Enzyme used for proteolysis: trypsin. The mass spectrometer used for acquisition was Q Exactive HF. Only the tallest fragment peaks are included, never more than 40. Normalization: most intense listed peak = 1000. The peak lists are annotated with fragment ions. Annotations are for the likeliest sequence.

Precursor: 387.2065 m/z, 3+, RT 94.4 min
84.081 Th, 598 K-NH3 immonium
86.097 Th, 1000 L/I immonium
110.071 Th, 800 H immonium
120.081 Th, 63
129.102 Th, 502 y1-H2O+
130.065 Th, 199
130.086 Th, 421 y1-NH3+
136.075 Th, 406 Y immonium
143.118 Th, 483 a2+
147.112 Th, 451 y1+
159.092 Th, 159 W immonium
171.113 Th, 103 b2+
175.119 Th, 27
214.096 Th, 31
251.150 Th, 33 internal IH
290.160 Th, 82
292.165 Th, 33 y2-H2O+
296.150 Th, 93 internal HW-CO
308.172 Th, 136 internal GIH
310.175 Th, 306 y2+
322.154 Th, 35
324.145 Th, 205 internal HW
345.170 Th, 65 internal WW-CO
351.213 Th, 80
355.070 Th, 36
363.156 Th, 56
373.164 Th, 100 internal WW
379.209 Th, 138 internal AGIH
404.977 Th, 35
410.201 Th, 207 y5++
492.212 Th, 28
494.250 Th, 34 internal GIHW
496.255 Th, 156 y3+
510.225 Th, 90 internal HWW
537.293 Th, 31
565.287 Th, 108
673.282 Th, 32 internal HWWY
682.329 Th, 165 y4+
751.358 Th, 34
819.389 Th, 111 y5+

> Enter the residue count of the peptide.
Number of residues: 9.

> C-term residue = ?
Lysine, written K.

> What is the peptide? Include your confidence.
VAGIHWWYK (prob. 99%)

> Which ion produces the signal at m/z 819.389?
The ion y5+ gives the peak at m/z 819.389; it corresponds to the last 5 residues (HWWYK), charge 1+.

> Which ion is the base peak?
At m/z 86.097: L/I immonium, corresponding to the immonium ion of leucine or isoleucine.

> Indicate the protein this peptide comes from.
Beta-amylase (LOC100807365, K7LVY9), residues 382 to 390 (other genes whose proteins hold it: 1).